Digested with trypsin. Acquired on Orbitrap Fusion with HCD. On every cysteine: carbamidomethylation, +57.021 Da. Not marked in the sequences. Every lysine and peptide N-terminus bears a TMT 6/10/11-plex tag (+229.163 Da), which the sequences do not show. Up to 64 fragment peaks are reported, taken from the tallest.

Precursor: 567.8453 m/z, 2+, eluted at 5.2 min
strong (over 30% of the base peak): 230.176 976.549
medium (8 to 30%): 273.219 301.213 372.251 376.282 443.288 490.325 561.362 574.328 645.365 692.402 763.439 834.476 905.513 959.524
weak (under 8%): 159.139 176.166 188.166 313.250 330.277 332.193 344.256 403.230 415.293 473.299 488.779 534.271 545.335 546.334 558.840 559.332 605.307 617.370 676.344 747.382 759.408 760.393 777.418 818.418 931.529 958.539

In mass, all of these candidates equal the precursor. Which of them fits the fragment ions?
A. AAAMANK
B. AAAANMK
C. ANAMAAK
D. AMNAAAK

Select A (AAAMANK).

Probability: 0.99
Annotated peaks: 273.219 a1 | 301.213 b1 | 344.256 a2 | 372.251 b2 | 376.282 y1 | 415.293 a3 | 443.288 b3 | 473.299 y2-NH3 | 490.325 y2 | 546.334 a4 | 558.840 p-H2O 2+ | 559.332 p-NH3 2+ | 561.362 y3 | 574.328 b4 | 617.370 a5 | 645.365 b5 | 692.402 y4 | 759.408 b6 | 763.439 y5 | 834.476 y6